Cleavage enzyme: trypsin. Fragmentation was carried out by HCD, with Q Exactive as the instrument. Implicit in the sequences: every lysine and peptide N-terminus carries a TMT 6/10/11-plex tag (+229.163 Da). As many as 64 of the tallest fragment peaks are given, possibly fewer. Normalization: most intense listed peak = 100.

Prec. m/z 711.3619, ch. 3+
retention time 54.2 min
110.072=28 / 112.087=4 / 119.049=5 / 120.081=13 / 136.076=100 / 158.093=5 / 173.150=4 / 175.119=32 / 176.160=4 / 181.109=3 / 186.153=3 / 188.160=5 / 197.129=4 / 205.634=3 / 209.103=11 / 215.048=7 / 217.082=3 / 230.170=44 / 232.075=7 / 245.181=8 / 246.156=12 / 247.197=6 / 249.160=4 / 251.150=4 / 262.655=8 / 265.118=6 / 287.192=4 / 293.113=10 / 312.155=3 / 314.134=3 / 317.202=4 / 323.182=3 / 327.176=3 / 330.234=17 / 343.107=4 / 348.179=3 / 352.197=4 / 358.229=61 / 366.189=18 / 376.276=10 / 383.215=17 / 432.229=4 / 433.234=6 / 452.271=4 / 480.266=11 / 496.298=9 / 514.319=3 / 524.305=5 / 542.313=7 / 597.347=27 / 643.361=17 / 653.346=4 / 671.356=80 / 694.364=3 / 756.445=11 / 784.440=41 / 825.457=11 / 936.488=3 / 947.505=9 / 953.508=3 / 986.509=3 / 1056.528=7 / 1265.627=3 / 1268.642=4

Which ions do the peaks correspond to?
{"175.119": "y1 +R", "246.156": "y2 +A", "383.215": "y3 +H", "496.298": "y4 +I", "597.347": "y5 +T", "825.457": "y7 +LD", "953.508": "y8 +Q", "1056.528": "y9 +C", "358.229": "b1 +Q", "542.313": "b3 +PS", "671.356": "b4 +E", "784.440": "b5 +L", "947.505": "b6 +Y", "158.093": "y1-NH3", "366.189": "y3-NH3", "694.364": "y6-H2O", "348.179": "y6-NH3^2+", "936.488": "y8-NH3", "524.305": "b3-H2O", "653.346": "b4-H2O", "330.234": "a1", "514.319": "a3", "643.361": "a4", "756.445": "a5", "181.109": "internal-HA-CO", "209.103": "internal-HA", "217.082": "internal-SE", "232.075": "internal-CQ", "251.150": "internal-IH", "265.118": "internal-YE-CO", "293.113": "internal-YE", "314.134": "internal-PSE", "352.197": "internal-TIH", "110.072": "imm(H)", "112.087": "imm(R-NH3)", "136.076": "imm(Y)", "230.170": "tag ion"}

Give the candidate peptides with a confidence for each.
QPSELYECQLDTIHAR
Conf.: very strong